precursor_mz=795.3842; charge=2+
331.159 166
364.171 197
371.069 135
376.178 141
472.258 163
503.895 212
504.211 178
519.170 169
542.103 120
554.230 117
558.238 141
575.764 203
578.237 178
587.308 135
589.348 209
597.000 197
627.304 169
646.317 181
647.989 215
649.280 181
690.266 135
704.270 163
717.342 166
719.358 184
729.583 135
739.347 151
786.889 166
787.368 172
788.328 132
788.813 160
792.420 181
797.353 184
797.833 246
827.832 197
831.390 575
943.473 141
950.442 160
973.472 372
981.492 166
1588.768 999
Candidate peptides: {"LM[Oxidation]GGELAASSAPEGGAR": "60%", "something unlisted": "40%"}
Precursor neutral mass: 1588.754 Da
Fragment assignments: 831.390 -> y9+, 973.472 -> y11+, 364.171 -> y8-NH3++, 504.211 -> b5+

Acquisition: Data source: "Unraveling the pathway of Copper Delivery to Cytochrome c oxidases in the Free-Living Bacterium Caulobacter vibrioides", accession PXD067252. Sample: Caulobacter vibrioides NA1000. Sample details: strain: NA1000; material: whole cells. Proteolysis: trypsin. Which instrument? timsTOF Pro.